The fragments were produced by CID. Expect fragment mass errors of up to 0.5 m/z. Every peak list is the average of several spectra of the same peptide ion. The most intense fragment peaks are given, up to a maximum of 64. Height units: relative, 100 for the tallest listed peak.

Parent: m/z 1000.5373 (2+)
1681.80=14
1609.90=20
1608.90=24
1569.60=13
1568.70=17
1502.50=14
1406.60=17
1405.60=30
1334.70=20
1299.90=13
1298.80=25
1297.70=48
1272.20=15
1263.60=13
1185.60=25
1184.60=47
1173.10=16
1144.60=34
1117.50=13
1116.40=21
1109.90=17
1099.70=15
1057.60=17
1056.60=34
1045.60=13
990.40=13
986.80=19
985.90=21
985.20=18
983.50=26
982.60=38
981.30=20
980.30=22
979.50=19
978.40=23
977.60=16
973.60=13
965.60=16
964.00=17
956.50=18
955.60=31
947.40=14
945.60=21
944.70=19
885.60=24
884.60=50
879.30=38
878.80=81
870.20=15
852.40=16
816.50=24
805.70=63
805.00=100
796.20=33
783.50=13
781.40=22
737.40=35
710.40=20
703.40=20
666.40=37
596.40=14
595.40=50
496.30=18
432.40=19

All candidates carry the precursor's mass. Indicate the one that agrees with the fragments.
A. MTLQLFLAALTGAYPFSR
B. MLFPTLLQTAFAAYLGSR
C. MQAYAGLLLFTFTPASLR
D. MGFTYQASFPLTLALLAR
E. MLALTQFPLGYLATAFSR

Which one? B, MLFPTLLQTAFAAYLGSR.

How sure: confident, 99%
What each peak is:
y15^2+: 805.00
y16^2+: 878.80
y8: 884.60
y5: 595.40
y12: 1297.70
y11: 1184.60
y6: 666.40
y7: 737.40
y10: 1056.60
y9: 955.60
y11 M+1: 1185.60
y12 M+1: 1298.80
b7: 816.50
y8 M+1: 885.60
y15: 1608.90
b6: 703.40
b12: 1334.70
y15 M+1: 1609.90
b8: 944.70
y4: 432.40
y9 M+1: 956.50
b14: 1568.70
y10 M+1: 1057.60
b10-NH3: 1099.70
y5 M+1: 596.40
b15: 1681.80
b11: 1263.60
b9: 1045.60
b14 M+1: 1569.60